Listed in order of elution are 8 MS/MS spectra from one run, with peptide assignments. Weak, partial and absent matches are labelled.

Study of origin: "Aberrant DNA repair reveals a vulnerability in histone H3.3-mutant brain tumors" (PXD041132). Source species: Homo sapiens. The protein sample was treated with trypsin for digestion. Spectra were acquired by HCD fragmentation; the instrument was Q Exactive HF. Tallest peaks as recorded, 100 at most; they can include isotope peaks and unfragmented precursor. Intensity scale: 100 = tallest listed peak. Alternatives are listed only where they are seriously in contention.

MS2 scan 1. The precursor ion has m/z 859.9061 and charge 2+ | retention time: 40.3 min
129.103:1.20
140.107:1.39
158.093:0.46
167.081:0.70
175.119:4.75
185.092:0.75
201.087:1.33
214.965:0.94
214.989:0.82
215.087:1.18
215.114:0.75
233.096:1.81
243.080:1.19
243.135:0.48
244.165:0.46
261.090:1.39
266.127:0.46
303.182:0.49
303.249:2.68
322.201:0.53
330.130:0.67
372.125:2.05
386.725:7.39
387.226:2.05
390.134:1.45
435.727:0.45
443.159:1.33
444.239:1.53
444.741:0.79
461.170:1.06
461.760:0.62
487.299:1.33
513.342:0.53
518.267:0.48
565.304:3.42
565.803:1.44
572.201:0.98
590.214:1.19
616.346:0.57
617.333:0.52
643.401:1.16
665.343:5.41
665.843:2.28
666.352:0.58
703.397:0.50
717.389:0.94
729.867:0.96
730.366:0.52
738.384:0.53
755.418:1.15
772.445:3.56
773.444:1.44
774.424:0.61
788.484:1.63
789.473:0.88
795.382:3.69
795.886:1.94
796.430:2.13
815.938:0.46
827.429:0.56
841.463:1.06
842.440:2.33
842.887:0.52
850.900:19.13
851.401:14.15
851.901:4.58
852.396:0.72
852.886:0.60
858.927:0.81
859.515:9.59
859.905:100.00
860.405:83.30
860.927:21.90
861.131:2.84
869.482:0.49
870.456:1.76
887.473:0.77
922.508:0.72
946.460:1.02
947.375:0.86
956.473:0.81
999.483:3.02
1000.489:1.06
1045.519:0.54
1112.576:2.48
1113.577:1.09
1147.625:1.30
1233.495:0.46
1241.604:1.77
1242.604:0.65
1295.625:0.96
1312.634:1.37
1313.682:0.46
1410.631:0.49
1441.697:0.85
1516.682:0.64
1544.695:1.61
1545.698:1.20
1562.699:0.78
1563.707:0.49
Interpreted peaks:
ion	m/z
y1-NH3	158.093
y1	175.119
internal EA	201.087
a2	233.096
b2-H2O	243.080
internal EL	243.135
b2	261.090
y2	303.182
internal EAE	330.130
b3-H2O	372.125
b3	390.134
y6-NH3 2+	435.727
b4-H2O	443.159
y6 2+	444.239
y6 2+ iso1	444.741
b4	461.170
y3	487.299
y8 2+	565.304
y8 2+ iso1	565.803
b5-H2O	572.201
b5	590.214
y4	643.401
y10 2+	665.343
y10 2+ iso1	665.843
y11 2+	729.867
y11 2+ iso1	730.366
y5-NH3	755.418
y5	772.445
y5 iso1	773.444
y12 2+	795.382
y12 2+ iso1	795.886
prec-H2O 2+	850.900
prec-H2O 2+ iso1	851.401
prec-H2O 2+ iso2	851.901
prec-H2O 2+ iso3	852.396
prec 2+	859.905
prec 2+ iso1	860.405
y6	887.473
b8	947.375
y7-NH3	999.483
y7-NH3 iso1	1000.489
y8-NH3	1112.576
y8-NH3 iso1	1113.577
y9-NH3	1241.604
y9-NH3 iso1	1242.604
y11-NH3	1441.697
b12	1544.695
b12 iso1	1545.698
Interpretation: EMEAELEDERK(+56.03)QR
ID confidence: probable, 90%
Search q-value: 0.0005 | Measured neutral mass: 1717.798 Da

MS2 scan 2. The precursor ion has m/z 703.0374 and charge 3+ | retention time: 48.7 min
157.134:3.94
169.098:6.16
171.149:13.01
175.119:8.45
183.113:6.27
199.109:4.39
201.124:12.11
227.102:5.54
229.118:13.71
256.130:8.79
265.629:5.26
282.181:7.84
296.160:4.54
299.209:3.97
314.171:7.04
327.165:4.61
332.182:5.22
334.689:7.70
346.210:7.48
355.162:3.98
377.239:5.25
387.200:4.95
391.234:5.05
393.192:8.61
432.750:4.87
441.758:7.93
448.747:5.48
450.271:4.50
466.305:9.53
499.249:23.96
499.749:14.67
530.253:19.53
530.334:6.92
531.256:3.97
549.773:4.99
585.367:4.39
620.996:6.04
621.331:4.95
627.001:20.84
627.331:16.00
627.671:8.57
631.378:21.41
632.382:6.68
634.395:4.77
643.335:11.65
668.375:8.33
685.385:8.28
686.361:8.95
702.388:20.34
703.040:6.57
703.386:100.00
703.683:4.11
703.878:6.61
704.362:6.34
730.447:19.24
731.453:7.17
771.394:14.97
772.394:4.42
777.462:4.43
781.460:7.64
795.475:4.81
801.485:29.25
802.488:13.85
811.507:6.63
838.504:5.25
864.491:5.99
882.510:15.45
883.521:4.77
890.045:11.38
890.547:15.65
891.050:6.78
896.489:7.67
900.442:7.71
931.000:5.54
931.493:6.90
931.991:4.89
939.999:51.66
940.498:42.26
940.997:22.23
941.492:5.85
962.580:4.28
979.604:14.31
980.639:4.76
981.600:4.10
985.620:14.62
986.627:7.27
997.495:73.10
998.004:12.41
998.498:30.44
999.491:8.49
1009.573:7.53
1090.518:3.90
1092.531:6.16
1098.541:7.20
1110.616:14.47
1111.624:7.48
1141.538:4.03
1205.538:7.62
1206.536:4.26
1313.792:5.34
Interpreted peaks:
ion	m/z
y1	175.119
a2	201.124
b2	229.118
y4 2+	265.629
internal PEQ	355.162
internal TRE	387.200
y3	393.192
b7 2+	448.747
y8 2+	499.249
y8 2+ iso1	499.749
y4	530.253
y4 iso1	531.256
y9 2+	549.773
y15 3+	627.001
y15 3+ iso1	627.331
y15 3+ iso2	627.671
y5	643.335
internal PTREK(+56.03)	668.375
prec 3+	703.040
y6	771.394
y6 iso1	772.394
internal PTREK(+56.03)L	781.460
b7	896.489
y7	900.442
y15-H2O 2+	931.000
y15-NH3 2+	931.493
y15-NH3 2+ iso1	931.991
y15 2+	939.999
y15 2+ iso1	940.498
y15 2+ iso2	940.997
y15 2+ iso3	941.492
y8	997.495
y8 iso1	998.498
b8	1009.573
y9	1098.541
b9	1110.616
b9 iso1	1111.624
Interpretation: IDPTREK(+56.03)LTPEQLHSMR
ID confidence: probable, 90%
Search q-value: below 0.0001 | Measured neutral mass: 2106.090 Da

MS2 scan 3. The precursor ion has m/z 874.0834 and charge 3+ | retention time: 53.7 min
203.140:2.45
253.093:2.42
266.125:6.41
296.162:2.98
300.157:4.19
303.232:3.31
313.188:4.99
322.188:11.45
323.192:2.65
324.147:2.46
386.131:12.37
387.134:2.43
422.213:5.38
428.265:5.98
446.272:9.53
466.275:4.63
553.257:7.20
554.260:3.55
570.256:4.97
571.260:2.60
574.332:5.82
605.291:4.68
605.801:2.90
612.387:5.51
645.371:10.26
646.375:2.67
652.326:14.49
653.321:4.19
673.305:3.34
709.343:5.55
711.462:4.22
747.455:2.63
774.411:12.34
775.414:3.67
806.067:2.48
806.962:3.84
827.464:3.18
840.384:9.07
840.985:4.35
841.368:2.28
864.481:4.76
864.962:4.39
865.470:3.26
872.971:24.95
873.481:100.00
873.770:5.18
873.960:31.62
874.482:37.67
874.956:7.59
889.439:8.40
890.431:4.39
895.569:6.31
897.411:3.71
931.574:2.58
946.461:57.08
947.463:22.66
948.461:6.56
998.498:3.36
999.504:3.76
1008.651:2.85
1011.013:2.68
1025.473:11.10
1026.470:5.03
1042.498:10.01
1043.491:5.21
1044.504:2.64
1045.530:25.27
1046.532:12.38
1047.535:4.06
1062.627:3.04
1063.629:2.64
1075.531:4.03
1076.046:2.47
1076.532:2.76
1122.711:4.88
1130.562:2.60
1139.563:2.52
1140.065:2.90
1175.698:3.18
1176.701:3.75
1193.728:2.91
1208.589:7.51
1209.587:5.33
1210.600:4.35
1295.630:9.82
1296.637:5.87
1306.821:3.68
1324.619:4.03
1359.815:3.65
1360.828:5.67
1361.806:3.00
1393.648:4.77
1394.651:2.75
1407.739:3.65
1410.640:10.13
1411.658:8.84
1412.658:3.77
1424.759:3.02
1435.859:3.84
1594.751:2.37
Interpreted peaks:
ion	m/z
b3-H2O	324.147
y3	428.265
y18 2+	1011.013
y19 2+	1075.531
y21 2+	1208.589
Interpretation: GFHQ(+0.98)EVFLGKDLGGFDEDAEPRR
ID confidence: possible, 50%
Alternative assignments: GFHQEVFLGKDLGGFDEDAEPRR isolated at M+1 [unlikely, 20%]
Measured neutral mass: 2619.228 Da

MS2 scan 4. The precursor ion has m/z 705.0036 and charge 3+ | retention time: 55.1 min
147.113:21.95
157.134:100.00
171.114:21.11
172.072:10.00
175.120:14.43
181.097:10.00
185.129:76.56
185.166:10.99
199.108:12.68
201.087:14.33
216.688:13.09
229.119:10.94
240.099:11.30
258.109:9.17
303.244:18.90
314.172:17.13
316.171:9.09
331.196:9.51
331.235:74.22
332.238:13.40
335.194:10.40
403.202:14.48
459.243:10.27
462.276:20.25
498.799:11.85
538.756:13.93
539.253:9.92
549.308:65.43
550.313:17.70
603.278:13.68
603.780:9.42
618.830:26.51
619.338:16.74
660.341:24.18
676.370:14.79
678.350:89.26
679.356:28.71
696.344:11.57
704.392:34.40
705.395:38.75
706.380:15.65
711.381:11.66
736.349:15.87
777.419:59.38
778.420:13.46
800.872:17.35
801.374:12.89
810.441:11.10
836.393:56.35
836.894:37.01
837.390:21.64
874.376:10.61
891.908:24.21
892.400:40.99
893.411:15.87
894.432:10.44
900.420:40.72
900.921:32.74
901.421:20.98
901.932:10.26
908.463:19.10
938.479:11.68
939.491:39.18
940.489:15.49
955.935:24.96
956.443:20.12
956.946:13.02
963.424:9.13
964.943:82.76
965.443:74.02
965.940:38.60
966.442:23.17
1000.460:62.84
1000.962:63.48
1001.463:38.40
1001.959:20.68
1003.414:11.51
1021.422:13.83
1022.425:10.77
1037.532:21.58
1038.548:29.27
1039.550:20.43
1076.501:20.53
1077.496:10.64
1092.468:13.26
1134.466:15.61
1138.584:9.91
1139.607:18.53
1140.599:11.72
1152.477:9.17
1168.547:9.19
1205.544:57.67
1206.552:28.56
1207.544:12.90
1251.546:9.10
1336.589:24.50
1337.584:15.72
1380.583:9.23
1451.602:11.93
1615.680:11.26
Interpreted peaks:
ion	m/z
y1	147.113
a2	157.134
b2	185.129
internal AE	201.087
internal VE	229.119
internal EQ-H2O	240.099
internal EQ	258.109
b3	314.172
internal MK(+56.03)	316.171
y2	331.235
y2 iso1	332.238
internal SMK(+56.03)	403.202
y3	462.276
b9 2+	538.756
b9 2+ iso1	539.253
y4	549.308
y4 iso1	550.313
b10 2+	603.278
b10 2+ iso1	603.780
y5-H2O	660.341
y5	678.350
y5 iso1	679.356
y11 2+	736.349
y6	777.419
y6 iso1	778.420
y12 2+	800.872
y12 2+ iso1	801.374
y13 2+	836.393
y13 2+ iso1	836.894
y13 2+ iso2	837.390
y14-NH3 2+	891.908
y14 2+	900.420
y14 2+ iso1	900.921
y14 2+ iso2	901.421
y7	908.463
y15-H2O 2+	955.935
y15-H2O 2+ iso1	956.443
y15-H2O 2+ iso2	956.946
y15 2+	964.943
y15 2+ iso1	965.443
y15 2+ iso2	965.940
y15 2+ iso3	966.442
y16 2+	1000.460
y16 2+ iso1	1000.962
y16 2+ iso2	1001.463
y16 2+ iso3	1001.959
b9	1076.501
b9 iso1	1077.496
b10	1205.544
b10 iso1	1206.552
b11	1336.589
b11 iso1	1337.584
Interpretation: LAEQAERYDEMVESMK(+56.03)K
ID confidence: likely, 65%
Alternative assignments: LAEQAERYDEMVESMKK(+56.03) [unlikely, 25%]
Measured neutral mass: 2111.989 Da

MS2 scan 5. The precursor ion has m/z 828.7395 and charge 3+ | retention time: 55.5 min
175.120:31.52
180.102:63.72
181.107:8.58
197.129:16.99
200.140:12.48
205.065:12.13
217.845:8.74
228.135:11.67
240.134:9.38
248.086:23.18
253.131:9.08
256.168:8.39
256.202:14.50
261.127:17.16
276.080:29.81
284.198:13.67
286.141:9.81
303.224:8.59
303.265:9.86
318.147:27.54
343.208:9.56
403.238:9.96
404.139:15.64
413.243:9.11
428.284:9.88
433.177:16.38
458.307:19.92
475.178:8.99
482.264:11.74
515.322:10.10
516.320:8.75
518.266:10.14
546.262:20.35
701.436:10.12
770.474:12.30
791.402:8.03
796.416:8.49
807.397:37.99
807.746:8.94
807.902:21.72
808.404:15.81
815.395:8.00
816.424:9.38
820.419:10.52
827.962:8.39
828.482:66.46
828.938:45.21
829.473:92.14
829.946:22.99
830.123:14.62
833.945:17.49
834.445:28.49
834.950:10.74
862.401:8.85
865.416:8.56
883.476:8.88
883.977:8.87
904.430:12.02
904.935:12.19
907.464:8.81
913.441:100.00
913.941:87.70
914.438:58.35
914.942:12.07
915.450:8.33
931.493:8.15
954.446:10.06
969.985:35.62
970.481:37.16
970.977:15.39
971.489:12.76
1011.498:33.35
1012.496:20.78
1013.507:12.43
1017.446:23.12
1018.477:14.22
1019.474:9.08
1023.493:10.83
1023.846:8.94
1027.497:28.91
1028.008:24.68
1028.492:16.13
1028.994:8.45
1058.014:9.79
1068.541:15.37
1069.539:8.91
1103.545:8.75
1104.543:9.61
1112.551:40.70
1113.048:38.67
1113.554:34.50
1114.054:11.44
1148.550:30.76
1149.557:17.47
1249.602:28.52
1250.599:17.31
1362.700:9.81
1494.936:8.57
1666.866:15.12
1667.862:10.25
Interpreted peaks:
ion	m/z
y1	175.120
b2-CH4SO	197.129
b2	261.127
internal GLD	286.141
b3	318.147
internal M(+15.99)GLD	433.177
y3	458.307
b5-CH4SO	482.264
a5	518.266
b5	546.262
y6	791.402
y14 2+	807.397
y14 2+ iso1	807.902
y14 2+ iso2	808.404
y16-H2O 2+	904.430
y16-H2O 2+ iso1	904.935
y16 2+	913.441
y16 2+ iso1	913.941
y16 2+ iso2	914.438
y16 2+ iso3	914.942
y17 2+	969.985
y17 2+ iso1	970.481
y17 2+ iso2	970.977
y8	1011.498
y8 iso1	1012.496
y8 iso2	1013.507
y18-H2O 2+	1018.477
y18 2+	1027.497
y20-H2O 2+	1103.545
y20 2+	1112.551
y20 2+ iso1	1113.048
y20 2+ iso2	1113.554
y20 2+ iso3	1114.054
y9	1148.550
y9 iso1	1149.557
y10	1249.602
y10 iso1	1250.599
y11	1362.700
Interpretation: IM(+15.99)GLDLPDGGHLTHGYMSDVK(+56.03)R
ID confidence: probable, 85%
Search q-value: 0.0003 | Measured neutral mass: 2483.197 Da

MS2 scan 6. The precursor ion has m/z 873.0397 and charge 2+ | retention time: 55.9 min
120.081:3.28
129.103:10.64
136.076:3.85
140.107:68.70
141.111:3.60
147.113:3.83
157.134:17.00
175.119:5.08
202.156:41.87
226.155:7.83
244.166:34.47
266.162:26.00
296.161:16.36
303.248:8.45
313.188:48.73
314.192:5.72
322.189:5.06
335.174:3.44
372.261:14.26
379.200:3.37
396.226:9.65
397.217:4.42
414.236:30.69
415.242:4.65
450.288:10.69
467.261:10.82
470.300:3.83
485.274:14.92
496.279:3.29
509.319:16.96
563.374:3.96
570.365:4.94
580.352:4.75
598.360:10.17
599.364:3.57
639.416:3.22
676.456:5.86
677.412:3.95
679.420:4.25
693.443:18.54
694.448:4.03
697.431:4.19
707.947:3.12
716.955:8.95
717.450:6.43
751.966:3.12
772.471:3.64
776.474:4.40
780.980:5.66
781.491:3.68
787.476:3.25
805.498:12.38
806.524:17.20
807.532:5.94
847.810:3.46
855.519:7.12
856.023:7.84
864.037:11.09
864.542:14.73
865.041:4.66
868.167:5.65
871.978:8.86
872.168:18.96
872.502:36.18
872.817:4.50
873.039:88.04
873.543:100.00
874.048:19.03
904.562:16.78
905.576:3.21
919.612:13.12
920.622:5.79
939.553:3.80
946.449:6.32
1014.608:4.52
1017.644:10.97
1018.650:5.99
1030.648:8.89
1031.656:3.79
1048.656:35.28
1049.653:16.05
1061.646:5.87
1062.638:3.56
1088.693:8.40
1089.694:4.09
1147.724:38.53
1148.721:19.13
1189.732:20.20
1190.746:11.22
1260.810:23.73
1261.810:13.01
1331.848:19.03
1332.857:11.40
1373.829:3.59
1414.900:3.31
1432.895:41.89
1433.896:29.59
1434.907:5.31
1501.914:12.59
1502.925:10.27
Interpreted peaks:
ion	m/z
y1-H2O	129.103
y1	147.113
a1	157.134
y2-H2O	226.155
y2	244.166
internal HK	266.162
b2-NH3	296.161
b2	313.188
b2 iso1	314.192
internal K(+56.03)H	322.189
y3	372.261
b3-H2O	396.226
b3	414.236
b3 iso1	415.242
b4-H2O	467.261
b4	485.274
y4	509.319
a5	570.365
b5-H2O	580.352
b5	598.360
b5 iso1	599.364
b6-H2O	679.420
y5	693.443
y5 iso1	694.448
b6	697.431
y12-H2O 2+	707.947
y12 2+	716.955
y12 2+ iso1	717.450
y13-NH3 2+	772.471
y13 2+	780.980
y6	806.524
y6 iso1	807.532
prec-H2O 2+	864.037
prec-H2O 2+ iso1	864.542
prec-H2O 2+ iso2	865.041
prec 2+	873.039
prec 2+ iso1	873.543
prec 2+ iso2	874.048
y7	919.612
y7 iso1	920.622
b8	939.553
y8-H2O	1030.648
y8-H2O iso1	1031.656
y8	1048.656
y8 iso1	1049.653
y9	1147.724
y9 iso1	1148.721
y10	1260.810
y10 iso1	1261.810
y11	1331.848
y11 iso1	1332.857
b11	1373.829
y12	1432.895
y12 iso1	1433.896
y12 iso2	1434.907
b12	1501.914
b12 iso1	1502.925
Interpretation: K(+56.03)QTALVELLK(+56.03)HKPK
ID confidence: probable, 90%
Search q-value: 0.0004 | Measured neutral mass: 1744.065 Da

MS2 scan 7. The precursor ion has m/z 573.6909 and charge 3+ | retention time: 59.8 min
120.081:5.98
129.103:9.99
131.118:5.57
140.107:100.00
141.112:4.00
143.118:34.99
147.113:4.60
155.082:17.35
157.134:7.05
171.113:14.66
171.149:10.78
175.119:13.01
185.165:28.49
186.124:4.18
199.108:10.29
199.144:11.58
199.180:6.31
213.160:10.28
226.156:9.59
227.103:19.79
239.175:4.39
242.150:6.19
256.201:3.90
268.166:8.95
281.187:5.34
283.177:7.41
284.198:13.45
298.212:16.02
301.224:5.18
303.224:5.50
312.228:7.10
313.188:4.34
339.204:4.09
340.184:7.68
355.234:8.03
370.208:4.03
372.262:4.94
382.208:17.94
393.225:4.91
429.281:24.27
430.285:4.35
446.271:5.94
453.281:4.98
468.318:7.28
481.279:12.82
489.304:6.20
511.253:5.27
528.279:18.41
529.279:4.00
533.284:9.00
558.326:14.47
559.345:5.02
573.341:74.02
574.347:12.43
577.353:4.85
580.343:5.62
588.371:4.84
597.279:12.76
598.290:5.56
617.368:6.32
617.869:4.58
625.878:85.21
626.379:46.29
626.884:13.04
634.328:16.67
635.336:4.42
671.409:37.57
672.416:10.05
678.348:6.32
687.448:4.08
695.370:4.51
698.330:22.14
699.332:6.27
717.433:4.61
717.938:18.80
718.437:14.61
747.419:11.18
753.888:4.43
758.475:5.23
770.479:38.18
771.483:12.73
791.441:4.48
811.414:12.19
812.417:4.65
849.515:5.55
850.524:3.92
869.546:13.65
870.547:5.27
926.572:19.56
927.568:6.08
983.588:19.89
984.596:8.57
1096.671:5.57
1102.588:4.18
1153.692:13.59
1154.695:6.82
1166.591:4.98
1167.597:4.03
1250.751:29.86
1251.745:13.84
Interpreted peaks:
ion	m/z
y1-H2O	129.103
a2	143.118
y1	147.113
b2	171.113
a3	256.201
internal PGL	268.166
internal GPK	283.177
b3	284.198
internal VVL	312.228
internal NVV	313.188
internal K(+56.03)PG	339.204
y3-NH3	355.234
y3	372.262
internal PGLN	382.208
y4	429.281
y4 iso1	430.285
b4	468.318
internal PGLNV	481.279
y5	558.326
y11 2+	577.353
internal PGLNVV	580.343
y12-NH3 2+	617.368
y12-NH3 2+ iso1	617.869
y12 2+	625.878
y12 2+ iso1	626.379
y12 2+ iso2	626.884
y6	671.409
y6 iso1	672.416
y13 2+	717.938
y13 2+ iso1	718.437
y7	770.479
y7 iso1	771.483
b8	849.515
b8 iso1	850.524
y8	869.546
y8 iso1	870.547
y9	983.588
y9 iso1	984.596
y10	1096.671
y11	1153.692
y11 iso1	1154.695
y12	1250.751
y12 iso1	1251.745
Interpretation: GLLK(+56.03)PGLNVVLEGPKK isolated at M+1
ID confidence: probable, 90%
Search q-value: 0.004 | Measured neutral mass: 1718.051 Da (M+1 peak)

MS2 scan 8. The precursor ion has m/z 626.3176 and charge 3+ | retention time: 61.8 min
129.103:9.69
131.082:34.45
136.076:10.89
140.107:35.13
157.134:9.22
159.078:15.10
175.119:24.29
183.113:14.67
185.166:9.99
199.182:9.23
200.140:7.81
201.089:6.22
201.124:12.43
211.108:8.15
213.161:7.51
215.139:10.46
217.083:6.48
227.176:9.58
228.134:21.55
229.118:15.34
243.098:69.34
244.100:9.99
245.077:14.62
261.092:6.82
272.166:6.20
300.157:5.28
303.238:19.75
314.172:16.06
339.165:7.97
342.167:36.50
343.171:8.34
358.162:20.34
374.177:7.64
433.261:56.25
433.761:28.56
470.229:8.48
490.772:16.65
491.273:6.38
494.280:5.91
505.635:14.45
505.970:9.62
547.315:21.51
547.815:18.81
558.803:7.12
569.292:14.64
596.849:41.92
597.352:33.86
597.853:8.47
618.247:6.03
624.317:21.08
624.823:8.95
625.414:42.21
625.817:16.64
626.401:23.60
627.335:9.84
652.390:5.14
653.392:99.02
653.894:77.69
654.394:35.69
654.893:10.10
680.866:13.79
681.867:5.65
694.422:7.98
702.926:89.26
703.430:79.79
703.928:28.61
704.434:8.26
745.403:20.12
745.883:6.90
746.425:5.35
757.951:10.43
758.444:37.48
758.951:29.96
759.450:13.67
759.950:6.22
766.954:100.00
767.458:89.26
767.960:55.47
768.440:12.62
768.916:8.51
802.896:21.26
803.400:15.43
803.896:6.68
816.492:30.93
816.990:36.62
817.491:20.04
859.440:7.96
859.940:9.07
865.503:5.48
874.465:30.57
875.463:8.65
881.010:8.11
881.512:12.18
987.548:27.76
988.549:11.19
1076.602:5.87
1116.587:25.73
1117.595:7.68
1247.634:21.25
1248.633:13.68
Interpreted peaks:
ion	m/z
a2	131.082
b2	159.078
y1	175.119
y7 2+	494.280
y8 2+	558.803
y9 2+	624.317
y9 2+ iso1	624.823
y10 2+	680.866
y12 2+	802.896
y12 2+ iso1	803.400
y12 2+ iso2	803.896
y13 2+	859.440
y13 2+ iso1	859.940
y6	874.465
y6 iso1	875.463
y7	987.548
y7 iso1	988.549
y8	1116.587
y8 iso1	1117.595
y9	1247.634
y9 iso1	1248.633
Interpretation: SALDEIMEIEEEK(+56.03)KR isolated at M+1
ID confidence: possible, 50%
Alternative assignments: SALDEIMEIEEEKK(+56.03)R isolated at M+1 [unlikely, 25%]
Measured neutral mass: 1875.931 Da (M+1 peak)